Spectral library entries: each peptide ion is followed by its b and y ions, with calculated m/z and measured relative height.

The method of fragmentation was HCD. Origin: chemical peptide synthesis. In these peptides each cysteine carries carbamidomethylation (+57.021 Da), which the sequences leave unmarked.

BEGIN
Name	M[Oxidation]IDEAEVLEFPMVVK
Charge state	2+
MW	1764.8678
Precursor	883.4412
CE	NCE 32
| MZ | Abund | assignment |
| --- | --- | --- |
| 147.11 | 18 | y1 |
| 246.18 | 16 | y2 |
| 261.13 | 46 | b2 |
| 345.25 | 10 | y3 |
| 376.15 | 51 | b3 |
| 476.29 | 4 | y4 |
| 505.20 | 25 | b4 |
| 573.34 | 100 | y5 |
| 576.23 | 13 | b5 |
| 705.28 | 18 | b6 |
| 720.41 | 49 | y6 |
| 804.34 | 7 | b7 |
| 849.45 | 37 | y7 |
| 917.43 | 4 | b8 |
| 962.54 | 56 | y8 |
| 1046.47 | 8 | b9 |
| 1061.61 | 40 | y9 |
| 1190.65 | 33 | y10 |
| 1261.69 | 28 | y11 |
| 1390.73 | 12 | y12 |
| 1505.76 | 34 | y13 |
END

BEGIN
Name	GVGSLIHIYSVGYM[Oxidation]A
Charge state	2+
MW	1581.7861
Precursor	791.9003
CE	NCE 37
| MZ | Abund | assignment |
| --- | --- | --- |
| 157.10 | 10 | b2 |
| 214.12 | 5 | b3 |
| 237.09 | 100 | y2 |
| 301.15 | 7 | b4 |
| 400.15 | 10 | y3 |
| 414.23 | 13 | b5 |
| 457.18 | 4 | y4 |
| 514.28 | 2 | b10++ |
| 527.32 | 8 | b6 |
| 664.38 | 56 | b7 |
| 777.46 | 40 | b8 |
| 940.53 | 18 | b9 |
| 1027.56 | 22 | b10 |
| 1126.63 | 5 | b11 |
| 1183.65 | 29 | b12 |
| 1346.71 | 6 | b13 |
END

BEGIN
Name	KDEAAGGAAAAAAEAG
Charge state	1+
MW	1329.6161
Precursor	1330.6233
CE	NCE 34
| MZ | Abund | assignment |
| --- | --- | --- |
| 244.13 | 29 | b2 |
| 373.17 | 11 | b3 |
| 444.21 | 31 | b4 |
| 515.25 | 59 | b5 |
| 629.29 | 31 | b7 |
| 700.33 | 73 | b8 |
| 771.36 | 100 | b9 |
| 842.40 | 88 | b10 |
| 913.44 | 80 | b11 |
| 984.47 | 53 | b12 |
| 1055.51 | 38 | b13 |
| 1184.55 | 28 | b14 |
| 1255.59 | 11 | b15 |
END

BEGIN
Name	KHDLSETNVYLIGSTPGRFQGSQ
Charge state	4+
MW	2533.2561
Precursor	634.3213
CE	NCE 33
| MZ | Abund | assignment |
| --- | --- | --- |
| 147.08 | 100 | y1 |
| 234.11 | 4 | y2 |
| 266.16 | 3 | b2 |
| 291.13 | 2 | y3 |
| 355.68 | 1 | b6++ |
| 381.19 | 1 | b3 |
| 406.20 | 2 | b7++ |
| 438.72 | 9 | y8++ |
| 463.22 | 6 | b8++ |
| 489.24 | 2 | y9++ |
| 494.27 | 2 | b4 |
| 512.76 | 11 | b9++ |
| 581.30 | 1 | b5 |
| 594.29 | 8 | b10++ |
| 650.83 | 6 | b11++ |
| 710.35 | 3 | b6 |
| 722.36 | 2 | y6 |
| 779.38 | 4 | y7 |
| 779.40 | 4 | b14++ |
| 811.39 | 2 | b7 |
| 876.43 | 21 | y8 |
| 878.45 | 2 | b16++ |
| 925.44 | 5 | b8 |
| 977.48 | 3 | y9 |
| 977.49 | 3 | y18++ |
| 1024.51 | 5 | b9 |
| 1064.51 | 3 | y10 |
| 1121.53 | 4 | y11 |
| 1187.57 | 3 | b10 |
END

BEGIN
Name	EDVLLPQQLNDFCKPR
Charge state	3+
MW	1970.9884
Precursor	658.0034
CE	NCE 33
| MZ | Abund | assignment |
| --- | --- | --- |
| 175.12 | 2 | y1 |
| 245.08 | 22 | b2 |
| 272.17 | 11 | y2 |
| 280.65 | 1 | y4++ |
| 344.15 | 19 | b3 |
| 400.27 | 3 | y3 |
| 411.70 | 1 | y6++ |
| 457.23 | 6 | b4 |
| 468.72 | 1 | y7++ |
| 525.26 | 1 | y8++ |
| 560.30 | 4 | y4 |
| 570.31 | 1 | b5 |
| 589.29 | 4 | y9++ |
| 653.32 | 6 | y10++ |
| 701.85 | 100 | y11++ |
| 707.37 | 10 | y5 |
| 758.39 | 18 | y12++ |
| 814.93 | 3 | y13++ |
| 822.39 | 4 | y6 |
| 864.47 | 1 | y14++ |
| 921.98 | 1 | y15++ |
| 936.44 | 12 | y7 |
| 1049.52 | 10 | y8 |
| 1177.58 | 11 | y9 |
| 1305.64 | 2 | y10 |
| 1402.69 | 3 | y11 |
END

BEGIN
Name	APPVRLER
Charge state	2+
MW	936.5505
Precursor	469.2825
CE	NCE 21
| MZ | Abund | assignment |
| --- | --- | --- |
| 169.10 | 36 | b2 |
| 175.12 | 100 | y1 |
| 385.24 | 25 | y6++ |
| 433.76 | 39 | y7++ |
| 763.45 | 81 | b7 |
| 769.47 | 28 | y6 |
END

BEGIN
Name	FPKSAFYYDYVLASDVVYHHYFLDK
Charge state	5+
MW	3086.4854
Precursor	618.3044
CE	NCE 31
| MZ | Abund | assignment |
| --- | --- | --- |
| 147.11 | 36 | y1 |
| 245.13 | 14 | b2 |
| 262.14 | 29 | y2 |
| 375.22 | 15 | y3 |
| 421.22 | 9 | b7++ |
| 460.26 | 12 | b4 |
| 508.25 | 14 | y12+++ |
| 522.29 | 25 | y4 |
| 531.29 | 16 | b5 |
| 560.26 | 70 | b9++ |
| 561.77 | 36 | y8++ |
| 611.31 | 43 | y9++ |
| 641.79 | 18 | b10++ |
| 660.84 | 29 | y10++ |
| 678.36 | 43 | b6 |
| 685.36 | 25 | y5 |
| 718.35 | 19 | y11++ |
| 761.87 | 74 | y12++ |
| 797.39 | 100 | y13++ |
| 822.41 | 34 | y6 |
| 841.42 | 47 | b7 |
| 853.93 | 44 | y14++ |
| 903.46 | 16 | y15++ |
| 959.47 | 24 | y7 |
| 1119.51 | 40 | b9 |
| 1122.54 | 27 | y8 |
| 1221.61 | 11 | y9 |
| 1282.58 | 15 | b10 |
END

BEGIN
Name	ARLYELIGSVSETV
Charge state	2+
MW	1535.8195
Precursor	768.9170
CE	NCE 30
| MZ | Abund | assignment |
| --- | --- | --- |
| 118.09 | 11 | y1 |
| 219.13 | 97 | y2 |
| 228.15 | 4 | b2 |
| 348.18 | 6 | y3 |
| 430.26 | 11 | b7++ |
| 435.21 | 8 | y4 |
| 458.77 | 7 | b8++ |
| 502.28 | 11 | b9++ |
| 504.29 | 7 | b4 |
| 534.28 | 3 | y5 |
| 551.82 | 2 | b10++ |
| 595.33 | 12 | b11++ |
| 633.34 | 24 | b5 |
| 678.33 | 4 | y7 |
| 710.38 | 9 | b13++ |
| 746.42 | 50 | b6 |
| 791.41 | 5 | y8 |
| 859.50 | 100 | b7 |
| 916.53 | 25 | b8 |
| 1003.56 | 39 | b9 |
| 1102.63 | 63 | b10 |
| 1189.66 | 30 | b11 |
| 1318.70 | 56 | b12 |
| 1419.75 | 3 | b13 |
END

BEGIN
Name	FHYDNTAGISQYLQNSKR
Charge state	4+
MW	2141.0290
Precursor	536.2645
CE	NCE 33
| MZ | Abund | assignment |
| --- | --- | --- |
| 175.12 | 23 | y1 |
| 285.13 | 43 | b2 |
| 303.21 | 6 | y2 |
| 316.68 | 4 | y5++ |
| 373.22 | 13 | y6++ |
| 375.20 | 1 | y9+++ |
| 389.66 | 11 | b6++ |
| 390.25 | 12 | y3 |
| 425.18 | 2 | b7++ |
| 448.20 | 16 | b3 |
| 453.69 | 1 | b8++ |
| 454.75 | 34 | y7++ |
| 504.29 | 33 | y4 |
| 518.78 | 13 | y8++ |
| 562.30 | 100 | y9++ |
| 618.84 | 9 | y10++ |
| 632.35 | 67 | y5 |
| 647.35 | 69 | y11++ |
| 677.27 | 30 | b5 |
| 682.87 | 18 | y12++ |
| 745.43 | 64 | y6 |
| 778.32 | 34 | b6 |
| 849.35 | 4 | b7 |
| 906.37 | 26 | b8 |
| 908.49 | 70 | y7 |
| 1036.55 | 11 | y8 |
| 1123.59 | 23 | y9 |
END

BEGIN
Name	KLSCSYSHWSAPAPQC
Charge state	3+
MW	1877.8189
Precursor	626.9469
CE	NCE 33
| MZ | Abund | assignment |
| --- | --- | --- |
| 179.05 | 100 | y1 |
| 242.19 | 2 | b2 |
| 307.11 | 4 | y2 |
| 404.16 | 19 | y3 |
| 482.22 | 5 | b8++ |
| 572.25 | 1 | y5 |
| 575.26 | 5 | b9++ |
| 576.28 | 1 | b5 |
| 618.78 | 10 | b10++ |
| 654.30 | 18 | b11++ |
| 702.82 | 7 | b12++ |
| 738.34 | 16 | b13++ |
| 739.34 | 7 | b6 |
| 826.38 | 2 | b7 |
| 963.44 | 6 | b8 |
| 1149.51 | 1 | b9 |
| 1307.58 | 2 | b11 |
END

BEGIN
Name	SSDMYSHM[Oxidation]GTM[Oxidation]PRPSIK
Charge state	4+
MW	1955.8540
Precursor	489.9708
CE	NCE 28
| MZ | Abund | assignment |
| --- | --- | --- |
| 147.11 | 26 | y1 |
| 175.07 | 36 | b2 |
| 290.10 | 12 | b3 |
| 429.55 | 3 | y11+++ |
| 458.56 | 12 | y12+++ |
| 501.77 | 10 | y9++ |
| 512.91 | 46 | y13+++ |
| 556.59 | 50 | y14+++ |
| 575.29 | 15 | y10++ |
| 594.94 | 100 | y15+++ |
| 623.95 | 53 | y16+++ |
| 643.82 | 19 | y11++ |
| 687.34 | 39 | y12++ |
| 697.44 | 3 | y6 |
| 768.87 | 28 | y13++ |
| 1002.54 | 2 | y9 |
END

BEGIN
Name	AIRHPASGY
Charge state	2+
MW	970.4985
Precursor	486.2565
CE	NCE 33
| MZ | Abund | assignment |
| --- | --- | --- |
| 182.08 | 33 | y1 |
| 185.13 | 1 | b2 |
| 239.10 | 20 | y2 |
| 239.65 | 4 | b4++ |
| 288.17 | 13 | b5++ |
| 323.69 | 30 | b6++ |
| 326.13 | 14 | y3 |
| 341.23 | 31 | b3 |
| 367.21 | 19 | b7++ |
| 394.20 | 1 | y7++ |
| 395.72 | 13 | b8++ |
| 397.17 | 3 | y4 |
| 450.74 | 1 | y8++ |
| 478.29 | 100 | b4 |
| 494.22 | 20 | y5 |
| 575.34 | 3 | b5 |
| 631.28 | 2 | y6 |
| 646.38 | 30 | b6 |
| 733.41 | 4 | b7 |
| 787.38 | 15 | y7 |
| 790.43 | 11 | b8 |
| 900.47 | 1 | y8 |
END

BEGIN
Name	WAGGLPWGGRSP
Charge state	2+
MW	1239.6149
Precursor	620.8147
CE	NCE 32
| MZ | Abund | assignment |
| --- | --- | --- |
| 116.07 | 2 | y1 |
| 203.10 | 1 | y2 |
| 258.12 | 11 | b2 |
| 315.15 | 3 | b3 |
| 359.20 | 1 | y3 |
| 372.17 | 11 | b4 |
| 378.69 | 16 | y7++ |
| 416.23 | 2 | y4 |
| 435.24 | 1 | y8++ |
| 473.25 | 12 | y5 |
| 485.25 | 10 | b5 |
| 563.28 | 1 | b11++ |
| 582.30 | 1 | b6 |
| 659.33 | 9 | y6 |
| 756.38 | 100 | y7 |
| 869.46 | 3 | y8 |
| 926.48 | 4 | y9 |
| 983.51 | 29 | y10 |
| 1038.53 | 1 | b10 |
| 1054.54 | 12 | y11 |
| 1125.56 | 1 | b11 |
END

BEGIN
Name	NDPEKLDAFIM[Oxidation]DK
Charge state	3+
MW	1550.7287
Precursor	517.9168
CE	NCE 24
| MZ | Abund | assignment |
| --- | --- | --- |
| 147.11 | 1 | y1 |
| 230.08 | 23 | b2 |
| 261.63 | 2 | y4++ |
| 262.14 | 1 | y2 |
| 327.13 | 1 | b3 |
| 335.17 | 5 | y5++ |
| 349.18 | 1 | b6++ |
| 370.69 | 1 | y6++ |
| 406.69 | 1 | b7++ |
| 409.18 | 6 | y3 |
| 428.20 | 1 | y7++ |
| 456.17 | 1 | b4 |
| 484.74 | 1 | y8++ |
| 515.75 | 1 | b9++ |
| 522.26 | 15 | y4 |
| 548.79 | 5 | y9++ |
| 584.27 | 1 | b5 |
| 613.31 | 5 | y10++ |
| 661.84 | 100 | y11++ |
| 669.33 | 8 | y5 |
| 697.35 | 1 | b6 |
| 719.35 | 6 | y12++ |
| 740.36 | 5 | y6 |
| 812.38 | 1 | b7 |
| 855.39 | 4 | y7 |
| 883.42 | 2 | b8 |
| 968.48 | 3 | y8 |
| 1030.48 | 1 | b9 |
| 1096.57 | 1 | y9 |
| 1225.61 | 1 | y10 |
END